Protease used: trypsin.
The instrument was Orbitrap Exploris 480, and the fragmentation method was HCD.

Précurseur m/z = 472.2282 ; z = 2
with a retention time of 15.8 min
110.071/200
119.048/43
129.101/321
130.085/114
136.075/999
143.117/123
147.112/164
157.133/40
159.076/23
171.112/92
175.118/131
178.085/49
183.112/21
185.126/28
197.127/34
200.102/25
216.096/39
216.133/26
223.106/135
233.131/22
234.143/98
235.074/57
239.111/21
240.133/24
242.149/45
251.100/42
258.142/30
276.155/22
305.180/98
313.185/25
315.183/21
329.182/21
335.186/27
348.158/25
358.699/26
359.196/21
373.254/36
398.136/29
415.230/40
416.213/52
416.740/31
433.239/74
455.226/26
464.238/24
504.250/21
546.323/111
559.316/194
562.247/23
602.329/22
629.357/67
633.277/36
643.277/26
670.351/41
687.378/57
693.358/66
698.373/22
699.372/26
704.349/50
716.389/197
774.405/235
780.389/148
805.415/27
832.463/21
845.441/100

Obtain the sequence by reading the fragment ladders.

Precursor m/z 472.2282 at 2+ works out to 942.442 Da neutral mass.

y series, C-terminal residue first, counted from water plus a proton (19.018):
y1 147.112: +128.094 = K
y2 234.143: +87.031 = S
y3 305.180: +71.037 = A
y4 433.239: +128.059 = Q
y5 546.323: +113.084 = L/I
y6 693.358: +147.035 = M(+15.99)
y7 780.389: +87.031 = S
From the final y ion to the whole peptide (MH+): 163.06 = Y

b ladder as read from the N-terminus, with a proton (1.007) as the base:
b2 251.100: +250.093 = a mass that would fit S + Y
b3 398.136: +147.036 = M(+15.99)

We match the spectrum to YSM[Oxidation]IQASK, calculated mass 942.448 Da. These steps cannot tell L from I.

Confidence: high, 99%
Interpreted peaks:
y1 147.112
y2 234.143
y3 305.180
y4 433.239
y5 546.323
y6 693.358
y7 780.389
b2 251.100
b3 398.136
y1-H2O 129.101
y1-NH3 130.085
y2-H2O 216.133
y4-H2O 415.230
y4-NH3 416.213
y6-CH4SO 629.357
y7-CH4SO 716.389
a2 223.106
internal AS 159.076
internal QA 200.102
internal SM[Oxidation] 235.074
internal IQ 242.149
internal IQA 313.185
internal SM[Oxidation]I 348.158
imm Y 136.075